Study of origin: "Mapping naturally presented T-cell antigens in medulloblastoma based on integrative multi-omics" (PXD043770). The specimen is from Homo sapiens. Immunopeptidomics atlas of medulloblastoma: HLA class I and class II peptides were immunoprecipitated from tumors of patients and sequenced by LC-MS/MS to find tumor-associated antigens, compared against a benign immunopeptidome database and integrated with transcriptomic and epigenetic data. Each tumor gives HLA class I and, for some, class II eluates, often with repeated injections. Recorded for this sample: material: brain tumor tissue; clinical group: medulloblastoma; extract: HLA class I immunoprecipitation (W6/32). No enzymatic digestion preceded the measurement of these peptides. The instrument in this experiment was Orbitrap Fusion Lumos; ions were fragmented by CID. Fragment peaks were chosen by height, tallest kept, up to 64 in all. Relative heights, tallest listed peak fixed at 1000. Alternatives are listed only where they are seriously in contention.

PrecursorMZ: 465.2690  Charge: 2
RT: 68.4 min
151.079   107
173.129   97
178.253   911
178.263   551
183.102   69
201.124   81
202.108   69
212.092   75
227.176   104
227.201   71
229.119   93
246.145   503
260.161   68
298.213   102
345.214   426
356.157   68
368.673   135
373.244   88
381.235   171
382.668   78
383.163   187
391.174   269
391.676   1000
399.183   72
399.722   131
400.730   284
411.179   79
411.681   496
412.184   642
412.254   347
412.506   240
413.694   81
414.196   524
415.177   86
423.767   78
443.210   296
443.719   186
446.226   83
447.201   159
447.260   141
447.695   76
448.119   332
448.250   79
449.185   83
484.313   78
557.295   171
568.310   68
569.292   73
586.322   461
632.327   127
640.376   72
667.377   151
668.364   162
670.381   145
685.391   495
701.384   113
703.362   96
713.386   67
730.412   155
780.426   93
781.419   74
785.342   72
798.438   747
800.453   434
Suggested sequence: LLASGDLQL, fairly high, 90%
Molecular formula: C41H72N10O14
Calculated mass: 928.5229 Da
Error: +0.5 ppm
Bonds covered: 5 of 8
Protein: Dihydropyrimidinase-related protein 3 (DPYSL3, Q14195)
Residues the ladder does not order: S4-D6
Fragment annotation: [(260.16, "y2"), (373.24, "y3"), (632.33, "y6"), (703.36, "y7"), (227.18, "b2"), (298.21, "b3"), (557.30, "b6"), (670.38, "b7"), (798.44, "b8"), (780.43, "b8-H2O"), (781.42, "b8-NH3")]